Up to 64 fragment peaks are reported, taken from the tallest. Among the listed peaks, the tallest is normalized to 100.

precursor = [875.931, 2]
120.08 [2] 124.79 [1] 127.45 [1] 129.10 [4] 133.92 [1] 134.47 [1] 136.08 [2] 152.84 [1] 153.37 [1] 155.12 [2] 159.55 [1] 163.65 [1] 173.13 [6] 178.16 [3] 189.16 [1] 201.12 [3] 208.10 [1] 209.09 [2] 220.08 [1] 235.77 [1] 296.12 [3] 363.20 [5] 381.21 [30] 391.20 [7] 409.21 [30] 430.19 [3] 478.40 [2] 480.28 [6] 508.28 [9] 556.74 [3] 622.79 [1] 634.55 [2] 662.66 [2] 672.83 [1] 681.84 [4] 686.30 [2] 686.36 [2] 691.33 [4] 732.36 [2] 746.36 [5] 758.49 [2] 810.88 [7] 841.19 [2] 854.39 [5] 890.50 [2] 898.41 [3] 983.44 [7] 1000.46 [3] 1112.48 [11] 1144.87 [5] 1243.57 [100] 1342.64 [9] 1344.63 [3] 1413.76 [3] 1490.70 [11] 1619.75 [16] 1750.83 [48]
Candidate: (pyro)-QPSIVPFTHHAYEEL (confidence 99%)
Mods: cyclisation to pyroglutamate on the N-terminus | Elemental formula: C82H115N19O24 | Backbone bonds with an ion: 7 of 14 | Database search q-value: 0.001 | Source protein: Piezo type mechanosensitive ion channel component 1 (PIEZO1, A0A3Q1MH18) | Organism: Bos taurus | Residues the ladder does not order: Q1-P2, P6-T8, H9-E13
Peaks accounted for:
  120.08 imm F
  136.08 imm Y
  173.13 SI-28 internal
  201.12 SI internal
  209.09 b2
  296.12 b3
  381.21 a4
  391.20 b4-18
  409.21 b4
  480.28 a5
  508.28 b5
  672.83 b12-17^2
  691.33 PFTHHA internal
  898.41 y7
  1243.57 y10
  1342.64 y11
  1344.63 b12-17
  1490.70 b13
  1619.75 b14
  1750.83 precursor

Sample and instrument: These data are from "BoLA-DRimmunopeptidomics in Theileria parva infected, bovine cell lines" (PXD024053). The biological material was derived from Bos taurus. The peptides were analyzed without enzymatic digestion.